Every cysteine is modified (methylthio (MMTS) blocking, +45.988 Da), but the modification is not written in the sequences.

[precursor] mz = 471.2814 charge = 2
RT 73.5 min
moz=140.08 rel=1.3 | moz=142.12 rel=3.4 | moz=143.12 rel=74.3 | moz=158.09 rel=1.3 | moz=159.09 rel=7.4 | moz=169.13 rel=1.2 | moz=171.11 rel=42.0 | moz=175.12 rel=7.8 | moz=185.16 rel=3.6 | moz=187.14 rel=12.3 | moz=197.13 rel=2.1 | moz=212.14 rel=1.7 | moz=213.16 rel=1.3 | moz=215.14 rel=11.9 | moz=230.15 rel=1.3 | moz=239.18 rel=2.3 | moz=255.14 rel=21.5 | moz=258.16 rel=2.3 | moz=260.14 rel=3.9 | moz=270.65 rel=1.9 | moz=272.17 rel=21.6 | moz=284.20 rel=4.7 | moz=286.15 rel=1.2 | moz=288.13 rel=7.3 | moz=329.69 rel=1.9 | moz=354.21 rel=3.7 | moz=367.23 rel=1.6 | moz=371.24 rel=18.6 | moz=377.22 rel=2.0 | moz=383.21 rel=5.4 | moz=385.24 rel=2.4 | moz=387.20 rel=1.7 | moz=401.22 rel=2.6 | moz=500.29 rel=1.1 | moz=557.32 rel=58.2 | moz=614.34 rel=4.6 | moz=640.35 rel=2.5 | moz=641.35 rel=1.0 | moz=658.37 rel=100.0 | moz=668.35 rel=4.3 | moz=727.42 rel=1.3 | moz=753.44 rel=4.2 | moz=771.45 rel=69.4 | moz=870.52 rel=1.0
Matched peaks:
m/z 175.12: y1+ +R
m/z 272.17: y2+ +P
m/z 371.24: y3+ +V
m/z 557.32: y4+ +W
m/z 658.37: y5+ +T
m/z 329.69: y5++
m/z 771.45: y6+ +I
m/z 870.52: y7+ +V
m/z 171.11: b2+ +AV
m/z 284.20: b3+ +I
m/z 385.24: b4+ +T
m/z 158.09: y1-NH3+
m/z 255.14: y2-NH3+
m/z 354.21: y3-NH3+
m/z 270.65: y4-NH3++
m/z 640.35: y5-H2O+
m/z 753.44: y6-H2O+
m/z 377.22: y6-H2O++
m/z 367.23: b4-H2O+
m/z 143.12: a2+
m/z 169.13: VP-CO internal
m/z 185.16: VI-CO internal
m/z 187.14: IT-CO internal
m/z 197.13: VP internal
m/z 213.16: VI internal
m/z 215.14: IT internal
m/z 258.16: WV-CO internal
m/z 260.14: TW-CO internal
m/z 286.15: WV internal
m/z 288.13: TW internal
m/z 383.21: WVP internal
m/z 387.20: TWV internal
m/z 401.22: ITW internal
m/z 500.29: VITW internal
m/z 159.09: W immonium
Potential peptides:
* AVITWVPR: almost certain, 99%
Elemental formula: C45H72N12O10
Monoisotopic mass: 940.5494 Da
Error: -1.3 ppm
Matched intensity: 96%
Bonds covered: 7 of 7
Neutral mass: 940.548 Da
Order not fixed by the main ion series: none

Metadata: The sample was obtained from Marchantia polymorpha. Proteins were proteolysed with trypsin. Spectra from Orbitrap Exploris 480, fragmentation method HCD.